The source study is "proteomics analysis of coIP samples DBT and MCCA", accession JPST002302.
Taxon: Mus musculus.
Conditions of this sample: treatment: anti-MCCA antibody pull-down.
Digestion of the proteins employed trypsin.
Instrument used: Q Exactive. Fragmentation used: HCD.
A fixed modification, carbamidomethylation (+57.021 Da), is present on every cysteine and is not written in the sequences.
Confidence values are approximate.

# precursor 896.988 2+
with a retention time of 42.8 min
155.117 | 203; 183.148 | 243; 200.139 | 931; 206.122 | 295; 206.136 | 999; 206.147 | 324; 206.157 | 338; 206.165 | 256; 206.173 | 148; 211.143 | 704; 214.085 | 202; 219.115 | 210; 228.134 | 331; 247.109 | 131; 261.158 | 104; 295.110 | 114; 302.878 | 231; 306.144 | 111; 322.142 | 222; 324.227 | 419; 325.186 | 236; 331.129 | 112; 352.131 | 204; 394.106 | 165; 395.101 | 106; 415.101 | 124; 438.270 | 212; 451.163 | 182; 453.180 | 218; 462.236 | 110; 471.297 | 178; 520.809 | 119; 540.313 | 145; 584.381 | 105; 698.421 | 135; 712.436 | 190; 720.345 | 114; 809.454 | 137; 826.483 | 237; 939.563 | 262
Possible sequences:
- NIPLLFLQNITGFM(+15.99)VG (0.75)
Identified fragments: 200.139 a2; 228.134 b2; 306.144 int. TGF; 322.142 y3; 324.227 int. IPL; 325.186 b3; 352.131 int. GFM(+15.99); 438.270 b4; 453.180 int. TGFM(+15.99); 462.236 y5-CH4SO; 471.297 int. PLLF; 584.381 int. PLLFL; 698.421 b6; 712.436 int. PLLFLQ; 939.563 b8